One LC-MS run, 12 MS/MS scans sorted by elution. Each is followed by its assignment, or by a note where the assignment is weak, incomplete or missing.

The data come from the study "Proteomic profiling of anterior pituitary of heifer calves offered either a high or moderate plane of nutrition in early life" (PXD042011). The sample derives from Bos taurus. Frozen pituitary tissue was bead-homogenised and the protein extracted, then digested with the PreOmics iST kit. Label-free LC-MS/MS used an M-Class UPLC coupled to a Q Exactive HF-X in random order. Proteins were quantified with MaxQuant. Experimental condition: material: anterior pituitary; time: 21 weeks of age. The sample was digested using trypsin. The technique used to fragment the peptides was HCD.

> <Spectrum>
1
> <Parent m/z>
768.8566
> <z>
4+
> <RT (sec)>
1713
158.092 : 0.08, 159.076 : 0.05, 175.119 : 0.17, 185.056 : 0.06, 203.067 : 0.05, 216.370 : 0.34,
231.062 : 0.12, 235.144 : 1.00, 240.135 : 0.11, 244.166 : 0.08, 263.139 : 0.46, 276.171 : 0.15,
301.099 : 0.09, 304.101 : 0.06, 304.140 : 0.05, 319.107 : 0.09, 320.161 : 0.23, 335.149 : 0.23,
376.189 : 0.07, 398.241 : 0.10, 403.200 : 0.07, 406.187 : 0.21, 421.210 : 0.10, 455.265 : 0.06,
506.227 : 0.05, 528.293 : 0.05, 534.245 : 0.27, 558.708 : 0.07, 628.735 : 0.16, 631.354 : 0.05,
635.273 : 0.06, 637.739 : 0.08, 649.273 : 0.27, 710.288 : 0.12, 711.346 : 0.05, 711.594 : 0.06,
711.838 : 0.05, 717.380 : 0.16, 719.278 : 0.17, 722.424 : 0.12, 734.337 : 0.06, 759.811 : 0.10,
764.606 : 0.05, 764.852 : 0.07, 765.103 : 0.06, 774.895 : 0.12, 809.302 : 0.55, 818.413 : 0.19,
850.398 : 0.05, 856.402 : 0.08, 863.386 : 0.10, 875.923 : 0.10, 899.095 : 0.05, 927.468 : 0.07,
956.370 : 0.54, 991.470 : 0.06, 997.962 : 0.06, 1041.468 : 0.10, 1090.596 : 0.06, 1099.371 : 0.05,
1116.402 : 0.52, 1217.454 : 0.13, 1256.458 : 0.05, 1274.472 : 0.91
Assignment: DDFKEVEKSDEDSDGDRPQASPGLGPGPK
Probability: 0.99
Not ruled out: none found
Modifications: none | Protein: Chromogranin-A (CHGA, P05059) | Stretches of unproven order: D10-E11, G15-D16, R17-S21, P22-L24, P26-G27, P28-K29
Annotated peaks: 244.166 y2; 398.241 y4; 455.265 y5; 722.424 y8; 631.354 y13++; 717.380 y15++; 774.895 y16++; 818.413 y17++; 875.923 y18++; 997.962 y20++; 1041.468 y21++; 856.402 y25+++; 899.095 y26+++; 711.346 y27++++; 231.062 b2; 506.227 b4; 635.273 b5; 734.337 b6; 863.386 b7; 991.470 b8; 710.288 b12-H2O++; 203.067 a2; 764.606 prec-NH3++++; 711.594 y27++++ isotope; 764.852 prec-NH3++++ isotope; 765.103 prec-NH3++++ 2nd isotope
Likely interfering peptide: VYGTC(cam)FC(cam)DQAC(cam)R, charge 2, m/z 768.80; its peaks: 175.119 y1; 263.139 b2; 320.161 b3; 335.149 y2; 406.187 y3; 421.210 b4; 534.245 y4; 649.273 y5; 809.302 y6; 956.370 y7; 1116.402 y8; 1217.454 y9; 1274.472 y10

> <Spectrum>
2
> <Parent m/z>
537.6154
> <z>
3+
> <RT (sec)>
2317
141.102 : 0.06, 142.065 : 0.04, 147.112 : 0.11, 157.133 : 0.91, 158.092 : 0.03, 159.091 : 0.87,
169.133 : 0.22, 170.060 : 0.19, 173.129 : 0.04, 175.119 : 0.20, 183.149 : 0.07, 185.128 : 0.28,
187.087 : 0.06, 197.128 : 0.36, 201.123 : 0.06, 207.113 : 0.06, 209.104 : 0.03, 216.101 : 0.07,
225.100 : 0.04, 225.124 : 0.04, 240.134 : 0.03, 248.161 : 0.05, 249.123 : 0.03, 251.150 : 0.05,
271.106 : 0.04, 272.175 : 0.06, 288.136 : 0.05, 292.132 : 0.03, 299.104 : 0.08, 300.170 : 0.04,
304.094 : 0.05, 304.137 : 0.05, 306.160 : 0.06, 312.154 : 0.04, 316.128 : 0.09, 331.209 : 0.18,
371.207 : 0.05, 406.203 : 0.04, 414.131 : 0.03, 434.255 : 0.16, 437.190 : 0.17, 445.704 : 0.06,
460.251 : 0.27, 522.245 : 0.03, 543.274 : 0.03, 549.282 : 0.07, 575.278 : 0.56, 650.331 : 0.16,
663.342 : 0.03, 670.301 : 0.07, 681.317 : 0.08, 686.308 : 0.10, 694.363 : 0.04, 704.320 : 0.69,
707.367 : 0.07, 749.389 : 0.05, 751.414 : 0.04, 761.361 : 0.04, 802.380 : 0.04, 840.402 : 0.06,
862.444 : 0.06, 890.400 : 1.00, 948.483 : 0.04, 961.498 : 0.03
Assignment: (pyro)-QISTLHAQVTDMRK
Probability: 0.90
Not ruled out: none found
Modifications: cyclisation to pyroglutamate on the N-terminus | Stretches of unproven order: Q1-I2, T4-L5, A7-Q8, M12-R13
Annotated peaks: 147.112 y1; 434.255 y3; 549.282 y4; 650.331 y5; 749.389 y6; 948.483 y8; 543.274 y9++; 225.124 b2; 312.154 b3; 663.342 b6; 862.444 b8; 961.498 b9; 207.113 b2-H2O; 197.128 a2
Likely interfering peptide: ALWEDEGVR, charge 2, m/z 537.77; its peaks: 175.119 y1; 185.128 b2; 331.209 y3; 371.207 b3; 460.251 y4; 575.278 y5; 704.320 y6; 890.400 y7

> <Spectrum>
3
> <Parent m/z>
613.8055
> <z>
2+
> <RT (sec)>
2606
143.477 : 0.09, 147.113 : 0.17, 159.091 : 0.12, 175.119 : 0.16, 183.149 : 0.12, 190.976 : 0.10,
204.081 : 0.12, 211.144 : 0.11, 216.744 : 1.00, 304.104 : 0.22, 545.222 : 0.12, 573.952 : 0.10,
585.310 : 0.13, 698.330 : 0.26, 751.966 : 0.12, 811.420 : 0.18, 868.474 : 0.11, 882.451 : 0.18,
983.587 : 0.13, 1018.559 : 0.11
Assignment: LAC(cam)ALYLC(cam)SR
Probability: 0.90
Not ruled out: none found
Modifications: carbamidomethylation on C3 and carbamidomethylation on C8 | Protein: Receptor-interacting serine/threonine-protein kinase 1 (RIPK1, A0AAF6DMH7) | Stretches of unproven order: L1-C3, Y6-S9
Annotated peaks: 175.119 y1; 698.330 y5; 811.420 y6; 882.451 y7

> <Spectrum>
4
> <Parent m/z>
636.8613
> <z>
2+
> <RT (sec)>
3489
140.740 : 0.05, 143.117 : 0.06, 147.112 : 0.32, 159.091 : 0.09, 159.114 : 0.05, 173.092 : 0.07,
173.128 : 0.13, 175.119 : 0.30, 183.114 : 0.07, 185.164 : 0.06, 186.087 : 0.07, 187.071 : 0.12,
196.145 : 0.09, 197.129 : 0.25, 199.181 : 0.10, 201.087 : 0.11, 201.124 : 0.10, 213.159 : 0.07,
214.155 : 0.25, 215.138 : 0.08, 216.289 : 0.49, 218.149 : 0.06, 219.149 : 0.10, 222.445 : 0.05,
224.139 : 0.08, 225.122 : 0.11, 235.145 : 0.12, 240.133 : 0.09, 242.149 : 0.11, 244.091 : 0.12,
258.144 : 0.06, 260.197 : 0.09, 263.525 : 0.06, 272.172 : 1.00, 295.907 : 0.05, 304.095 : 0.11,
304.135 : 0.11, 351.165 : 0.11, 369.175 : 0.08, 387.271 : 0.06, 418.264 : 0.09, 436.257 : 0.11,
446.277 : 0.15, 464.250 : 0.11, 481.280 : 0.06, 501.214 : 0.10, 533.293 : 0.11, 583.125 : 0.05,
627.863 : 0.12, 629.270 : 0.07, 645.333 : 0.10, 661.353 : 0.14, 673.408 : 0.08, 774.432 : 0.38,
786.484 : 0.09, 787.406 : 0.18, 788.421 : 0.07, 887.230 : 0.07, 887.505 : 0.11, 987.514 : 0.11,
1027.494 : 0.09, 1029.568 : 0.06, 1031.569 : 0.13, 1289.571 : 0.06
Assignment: QLGSILQDSLAK
Probability: 0.99
Not ruled out: none found
Modifications: none | Protein: Pericentriolar material 1 (PCM1, A0A3Q1LX22) | Stretches of unproven order: Q1-L2, G3-I5, S9-L10
Annotated peaks: 147.112 y1; 218.149 y2; 418.264 y4; 533.293 y5; 661.353 y6; 774.432 y7; 1031.569 y10; 242.149 b2; 201.124 y2-NH3; 224.139 b2-H2O; 225.122 b2-NH3; 369.175 b4-NH3; 214.155 a2; 240.133 int. LGS-H2O; 258.144 int. LGS

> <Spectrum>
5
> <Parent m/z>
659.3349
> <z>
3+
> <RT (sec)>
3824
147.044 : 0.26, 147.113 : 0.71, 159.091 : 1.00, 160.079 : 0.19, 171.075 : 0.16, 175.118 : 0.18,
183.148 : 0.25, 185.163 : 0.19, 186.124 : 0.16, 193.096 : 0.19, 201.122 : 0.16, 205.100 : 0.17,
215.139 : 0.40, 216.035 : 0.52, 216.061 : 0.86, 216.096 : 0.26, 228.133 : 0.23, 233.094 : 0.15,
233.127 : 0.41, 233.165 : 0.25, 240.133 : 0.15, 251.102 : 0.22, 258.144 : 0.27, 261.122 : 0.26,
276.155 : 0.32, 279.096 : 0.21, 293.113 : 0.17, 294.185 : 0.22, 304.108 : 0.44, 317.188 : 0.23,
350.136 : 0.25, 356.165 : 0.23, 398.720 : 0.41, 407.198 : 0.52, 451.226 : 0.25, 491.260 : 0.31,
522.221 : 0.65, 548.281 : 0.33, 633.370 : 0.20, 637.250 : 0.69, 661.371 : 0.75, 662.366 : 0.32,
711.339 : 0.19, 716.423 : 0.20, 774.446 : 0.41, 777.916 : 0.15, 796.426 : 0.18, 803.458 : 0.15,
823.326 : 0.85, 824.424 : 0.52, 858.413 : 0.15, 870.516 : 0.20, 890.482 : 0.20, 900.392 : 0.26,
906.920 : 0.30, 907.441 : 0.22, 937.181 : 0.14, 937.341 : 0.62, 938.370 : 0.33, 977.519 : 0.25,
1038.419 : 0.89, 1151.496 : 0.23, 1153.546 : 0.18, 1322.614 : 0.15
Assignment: IC(cam)DHLFNVSSSSALNLAK
Probability: 0.90
Not ruled out: none found
Modifications: carbamidomethylation on C2 | Protein: Double-stranded RNA-specific adenosine deaminase (ADAR, A0AAA9S255) | Stretches of unproven order: I1-N7, S12-A17
Annotated peaks: 147.113 y1; 716.423 y7; 803.458 y8; 890.482 y9; 977.519 y10; 900.392 b7; 201.122 y2-NH3; 906.920 b17-NH3++

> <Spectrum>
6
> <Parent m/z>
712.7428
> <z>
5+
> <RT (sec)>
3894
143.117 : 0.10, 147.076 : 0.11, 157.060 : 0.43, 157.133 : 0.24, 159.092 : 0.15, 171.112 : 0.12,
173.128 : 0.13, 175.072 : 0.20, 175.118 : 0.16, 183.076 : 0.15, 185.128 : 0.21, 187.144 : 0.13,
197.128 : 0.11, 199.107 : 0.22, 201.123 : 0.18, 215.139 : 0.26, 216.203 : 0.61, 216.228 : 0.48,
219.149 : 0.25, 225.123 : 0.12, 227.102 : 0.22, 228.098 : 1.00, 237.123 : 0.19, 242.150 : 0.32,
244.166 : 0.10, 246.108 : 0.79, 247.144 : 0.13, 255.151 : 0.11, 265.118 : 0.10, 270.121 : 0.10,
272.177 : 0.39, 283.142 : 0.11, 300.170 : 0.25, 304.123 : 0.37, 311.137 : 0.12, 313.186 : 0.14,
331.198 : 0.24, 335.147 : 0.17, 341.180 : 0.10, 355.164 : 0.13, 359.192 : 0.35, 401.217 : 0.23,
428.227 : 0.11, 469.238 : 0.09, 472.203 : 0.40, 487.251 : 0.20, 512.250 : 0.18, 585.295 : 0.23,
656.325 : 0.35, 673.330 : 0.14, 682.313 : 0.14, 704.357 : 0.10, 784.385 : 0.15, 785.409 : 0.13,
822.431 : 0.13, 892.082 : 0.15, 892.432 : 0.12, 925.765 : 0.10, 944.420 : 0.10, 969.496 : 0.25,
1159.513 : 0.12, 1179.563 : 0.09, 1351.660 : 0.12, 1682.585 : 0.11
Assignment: SSALQWLTPEQTSGKEHPYLFSQC(cam)QAIHC(cam)R
Probability: 0.90
Not ruled out: none found
Modifications: carbamidomethylation on C24 and carbamidomethylation on C29 | Protein: Leukotriene A-4 hydrolase (LTA4H, Q3SZH7) | Stretches of unproven order: L7-F21, S22-Q23
Annotated peaks: 175.118 y1; 335.147 y2; 472.203 y3; 585.295 y4; 656.325 y5; 784.385 y6; 944.420 y7; 1159.513 y9; 175.072 b2; 246.108 b3; 359.192 b4; 487.251 b5; 673.330 b6; 157.060 b2-H2O; 228.098 b3-H2O; 341.180 b4-H2O; 469.238 b5-H2O; 147.076 a2; 331.198 a4; 313.186 int. ALQ; 401.217 int. WLT; 428.227 int. LQW; 159.092 imm(W)

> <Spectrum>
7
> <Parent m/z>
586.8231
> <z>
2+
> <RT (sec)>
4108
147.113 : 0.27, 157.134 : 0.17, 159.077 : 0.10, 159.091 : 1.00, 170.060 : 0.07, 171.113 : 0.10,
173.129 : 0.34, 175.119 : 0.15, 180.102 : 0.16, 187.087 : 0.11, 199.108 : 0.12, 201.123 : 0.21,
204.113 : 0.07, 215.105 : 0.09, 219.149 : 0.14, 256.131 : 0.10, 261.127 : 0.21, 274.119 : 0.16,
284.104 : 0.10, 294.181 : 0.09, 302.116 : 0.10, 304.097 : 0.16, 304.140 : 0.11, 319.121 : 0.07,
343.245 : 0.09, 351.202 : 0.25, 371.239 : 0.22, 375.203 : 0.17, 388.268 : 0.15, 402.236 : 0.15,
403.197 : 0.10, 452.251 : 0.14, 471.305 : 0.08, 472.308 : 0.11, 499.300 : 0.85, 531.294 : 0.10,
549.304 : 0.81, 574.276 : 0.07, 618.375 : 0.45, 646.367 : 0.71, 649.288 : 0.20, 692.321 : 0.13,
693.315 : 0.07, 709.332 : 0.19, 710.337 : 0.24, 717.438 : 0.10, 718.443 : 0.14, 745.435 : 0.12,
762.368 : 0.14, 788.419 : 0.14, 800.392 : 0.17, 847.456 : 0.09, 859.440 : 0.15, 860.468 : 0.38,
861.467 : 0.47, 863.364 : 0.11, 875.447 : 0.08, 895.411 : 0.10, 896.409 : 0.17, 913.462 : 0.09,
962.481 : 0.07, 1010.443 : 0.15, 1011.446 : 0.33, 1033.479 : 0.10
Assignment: SLLATIFHDR
Probability: 0.90
Not ruled out: none found
Modifications: none | Protein: Putative helicase MOV-10 (MOV10, Q0V8H6) | Stretches of unproven order: S1-L2, A4-I6, F7-D9
Annotated peaks: 175.119 y1; 574.276 y4; 859.440 y7; 201.123 b2; 173.129 a2
Likely interfering peptide: RTIQFVDWC(cam)PTGFK, charge 3, m/z 585.63; its peaks: 147.113 y1; 294.181 y2; 351.202 y3; 371.239 b3; 452.251 y4; 499.300 b4; 549.304 y5; 646.367 b5; 709.332 y6; 745.435 b6; 860.468 b7; 895.411 y7; 1010.443 y8

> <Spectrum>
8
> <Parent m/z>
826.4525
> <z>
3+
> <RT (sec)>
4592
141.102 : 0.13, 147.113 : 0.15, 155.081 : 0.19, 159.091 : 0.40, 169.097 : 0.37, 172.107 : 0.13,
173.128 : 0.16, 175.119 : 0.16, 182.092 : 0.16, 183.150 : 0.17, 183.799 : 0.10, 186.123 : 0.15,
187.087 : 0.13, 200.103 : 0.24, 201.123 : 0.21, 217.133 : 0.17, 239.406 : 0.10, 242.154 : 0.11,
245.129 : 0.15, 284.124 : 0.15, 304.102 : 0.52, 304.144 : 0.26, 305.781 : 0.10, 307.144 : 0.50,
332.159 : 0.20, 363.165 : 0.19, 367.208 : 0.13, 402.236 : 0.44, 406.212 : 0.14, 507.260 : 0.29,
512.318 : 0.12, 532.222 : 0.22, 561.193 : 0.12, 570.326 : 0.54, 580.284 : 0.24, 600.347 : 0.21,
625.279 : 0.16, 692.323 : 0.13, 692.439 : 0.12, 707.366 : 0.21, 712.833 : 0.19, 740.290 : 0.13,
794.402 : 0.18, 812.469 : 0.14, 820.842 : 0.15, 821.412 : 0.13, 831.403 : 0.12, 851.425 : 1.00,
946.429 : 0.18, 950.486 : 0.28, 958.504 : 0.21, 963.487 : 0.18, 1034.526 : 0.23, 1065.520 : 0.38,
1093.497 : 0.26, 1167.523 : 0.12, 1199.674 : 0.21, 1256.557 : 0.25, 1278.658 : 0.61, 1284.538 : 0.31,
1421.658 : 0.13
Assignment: RLLEFNQGKLPFAAAQIGNSFR
Probability: 0.90
Not ruled out: none found
Modifications: none | Stretches of unproven order: R1-E4, F5-G8, K9-L10, P11-F12, Q16-I17, G18-F21
Annotated peaks: 175.119 y1; 580.284 y5; 821.412 y7; 963.487 y9; 1034.526 y10; 1278.658 y12; 512.318 b4; 958.504 b8; 1199.674 b10; 600.347 b10++
Likely interfering peptide: QAYWQIHMDQLDVGSSLTVC(cam)K, charge 3, m/z 827.06; its peaks: 147.113 y1; 200.103 b2; 307.144 y2; 363.165 b3; 406.212 y3; 507.260 y4; 794.402 y7; 851.425 y8; 1065.520 y10

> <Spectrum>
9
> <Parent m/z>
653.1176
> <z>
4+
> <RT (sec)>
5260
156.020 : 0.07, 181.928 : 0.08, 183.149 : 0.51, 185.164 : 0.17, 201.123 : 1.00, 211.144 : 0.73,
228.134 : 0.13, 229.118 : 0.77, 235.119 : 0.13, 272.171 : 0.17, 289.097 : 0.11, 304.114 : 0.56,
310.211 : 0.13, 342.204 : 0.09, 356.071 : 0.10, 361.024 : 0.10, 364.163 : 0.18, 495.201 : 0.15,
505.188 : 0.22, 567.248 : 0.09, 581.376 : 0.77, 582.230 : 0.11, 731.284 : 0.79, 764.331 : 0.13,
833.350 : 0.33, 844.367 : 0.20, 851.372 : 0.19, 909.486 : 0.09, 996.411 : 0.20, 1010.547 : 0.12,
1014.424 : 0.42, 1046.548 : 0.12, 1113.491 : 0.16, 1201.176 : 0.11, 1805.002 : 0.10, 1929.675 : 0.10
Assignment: DLLPLVQC(cam)PTLIVHGEKDPLVPR
Probability: 0.60
Not ruled out: another sequence or form (prob. 0.40)
Annotated peaks: 272.171 y2; 581.376 y5; 229.118 b2; 342.204 b3; 201.123 a2; 310.211 int. PLV

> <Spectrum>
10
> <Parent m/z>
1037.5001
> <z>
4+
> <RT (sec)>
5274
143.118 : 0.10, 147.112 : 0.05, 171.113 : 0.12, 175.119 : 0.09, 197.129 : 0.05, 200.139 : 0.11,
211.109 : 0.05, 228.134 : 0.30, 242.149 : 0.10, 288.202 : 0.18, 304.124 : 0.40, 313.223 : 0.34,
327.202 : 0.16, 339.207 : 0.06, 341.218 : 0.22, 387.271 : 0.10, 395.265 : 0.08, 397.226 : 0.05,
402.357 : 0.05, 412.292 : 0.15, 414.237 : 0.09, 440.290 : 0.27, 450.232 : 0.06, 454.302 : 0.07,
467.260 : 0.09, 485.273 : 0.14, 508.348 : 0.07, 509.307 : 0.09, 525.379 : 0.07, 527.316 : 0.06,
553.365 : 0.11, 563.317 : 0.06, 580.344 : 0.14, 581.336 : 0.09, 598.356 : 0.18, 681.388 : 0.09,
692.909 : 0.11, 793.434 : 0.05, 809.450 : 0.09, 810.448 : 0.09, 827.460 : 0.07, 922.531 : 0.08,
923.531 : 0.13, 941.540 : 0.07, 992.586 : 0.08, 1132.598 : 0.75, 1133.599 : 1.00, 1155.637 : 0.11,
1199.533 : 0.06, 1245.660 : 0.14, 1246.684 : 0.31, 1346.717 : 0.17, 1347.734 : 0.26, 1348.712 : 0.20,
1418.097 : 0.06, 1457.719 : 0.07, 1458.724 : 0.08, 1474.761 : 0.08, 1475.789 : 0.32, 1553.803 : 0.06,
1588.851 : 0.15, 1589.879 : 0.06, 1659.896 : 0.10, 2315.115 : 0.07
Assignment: LGGIVLPNDGQC(cam)HLENDVYTMSHYYDYPSIAHLVQK
Probability: 0.90
Not ruled out: none found
Modifications: carbamidomethylation on C12 | Protein: Integrin beta-1 (ITGB1, P53712) | Stretches of unproven order: L1-G2, P7-L14, E15-D17, V18-D26, P28-Q35
Annotated peaks: 147.112 y1; 992.586 y9; 1155.637 y10; 2315.115 y19; 171.113 b2; 228.134 b3; 341.218 b4; 440.290 b5; 553.365 b6; 1474.761 b14; 1457.719 b14-NH3; 143.118 a2; 200.139 a3; 313.223 a4; 412.292 a5; 525.379 a6; 1458.724 b14-NH3 isotope
Likely interfering peptide: ATLQALQTLPEENYLVLR, charge 2, m/z 1036.57; its peaks: 175.119 y1; 288.202 y2; 387.271 y3; 414.237 b4; 485.273 b5; 598.356 b6; 827.460 b8; 1132.598 y9

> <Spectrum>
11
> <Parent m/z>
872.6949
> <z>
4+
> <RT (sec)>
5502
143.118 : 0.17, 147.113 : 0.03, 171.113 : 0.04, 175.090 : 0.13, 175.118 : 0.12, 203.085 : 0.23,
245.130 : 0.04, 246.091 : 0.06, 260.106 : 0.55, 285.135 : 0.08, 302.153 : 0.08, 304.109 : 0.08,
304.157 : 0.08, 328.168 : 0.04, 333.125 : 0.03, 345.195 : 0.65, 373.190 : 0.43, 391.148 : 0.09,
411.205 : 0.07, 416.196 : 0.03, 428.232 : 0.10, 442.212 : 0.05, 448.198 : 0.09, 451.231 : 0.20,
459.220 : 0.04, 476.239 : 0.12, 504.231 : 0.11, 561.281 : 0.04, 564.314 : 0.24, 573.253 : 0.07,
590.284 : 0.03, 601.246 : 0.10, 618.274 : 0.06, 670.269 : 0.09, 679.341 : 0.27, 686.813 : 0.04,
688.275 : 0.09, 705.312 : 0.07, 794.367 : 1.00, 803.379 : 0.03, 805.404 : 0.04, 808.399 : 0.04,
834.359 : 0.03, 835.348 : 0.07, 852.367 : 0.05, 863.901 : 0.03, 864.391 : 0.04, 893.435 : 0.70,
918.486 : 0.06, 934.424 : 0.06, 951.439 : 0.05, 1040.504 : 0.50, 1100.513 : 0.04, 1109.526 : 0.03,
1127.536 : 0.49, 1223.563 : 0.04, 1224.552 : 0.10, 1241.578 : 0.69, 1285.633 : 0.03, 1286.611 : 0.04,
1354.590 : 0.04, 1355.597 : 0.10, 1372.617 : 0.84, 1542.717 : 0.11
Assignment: FHYLPFLPTTEDVYDC(cam)KVEHLGLNEPLLK
Probability: 0.60
Not ruled out: another sequence or form (prob. 0.40)
Annotated peaks: 147.113 y1; 1285.633 y22++; 285.135 b2; 448.198 b3; 561.281 b4; 805.404 b6; 918.486 b7

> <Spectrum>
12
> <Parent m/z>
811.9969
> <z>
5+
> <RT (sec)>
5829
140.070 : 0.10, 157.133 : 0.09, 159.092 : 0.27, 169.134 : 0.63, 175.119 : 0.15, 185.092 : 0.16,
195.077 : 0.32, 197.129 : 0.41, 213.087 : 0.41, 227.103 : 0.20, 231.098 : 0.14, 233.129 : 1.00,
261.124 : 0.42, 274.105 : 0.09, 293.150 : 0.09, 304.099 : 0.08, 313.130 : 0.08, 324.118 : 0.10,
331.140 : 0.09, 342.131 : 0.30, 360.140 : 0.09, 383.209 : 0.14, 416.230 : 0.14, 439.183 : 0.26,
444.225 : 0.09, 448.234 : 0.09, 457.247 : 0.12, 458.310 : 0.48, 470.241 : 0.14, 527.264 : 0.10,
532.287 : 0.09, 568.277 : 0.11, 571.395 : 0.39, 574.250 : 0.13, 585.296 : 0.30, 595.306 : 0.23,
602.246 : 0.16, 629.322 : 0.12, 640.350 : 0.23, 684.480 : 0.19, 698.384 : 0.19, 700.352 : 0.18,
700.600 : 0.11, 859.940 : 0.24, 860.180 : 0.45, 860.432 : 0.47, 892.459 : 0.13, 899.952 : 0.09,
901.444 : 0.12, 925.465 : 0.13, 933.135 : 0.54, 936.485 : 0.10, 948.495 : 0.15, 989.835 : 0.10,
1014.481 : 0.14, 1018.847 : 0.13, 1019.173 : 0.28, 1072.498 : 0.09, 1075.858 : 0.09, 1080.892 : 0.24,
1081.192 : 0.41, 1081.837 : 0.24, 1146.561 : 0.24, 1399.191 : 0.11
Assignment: ETEPYPVWSGLPSLQTKDEDARYSAFYNLLHC(cam)LR
Probability: 0.90
Not ruled out: none found
Modifications: carbamidomethylation on C32 | Stretches of unproven order: E1-T2, P4-W8, G10-L11, P12-D18, E19-D20, A21-L29, C32-L33
Annotated peaks: 175.119 y1; 448.234 y3; 585.296 y4; 293.150 y4++; 698.384 y5; 892.459 y14++; 595.306 y14+++; 1014.481 y16++; 1399.191 y23++; 933.135 y23+++; 989.835 y25+++; 1018.847 y26+++; 231.098 b2; 360.140 b3; 568.277 y4-NH3; 213.087 b2-H2O; 342.131 b3-H2O; 439.183 b4-H2O; 602.246 b5-H2O; 948.495 b17-H2O++; 313.130 int. WSG-H2O; 331.140 int. WSG; 383.209 int. PVW; 444.225 int. WSGL; 457.247 int. PYPV; 470.241 int. PVWS; 527.264 int. PVWSG; 640.350 int. PVWSGL; 159.092 imm(W); 1019.173 y26+++ isotope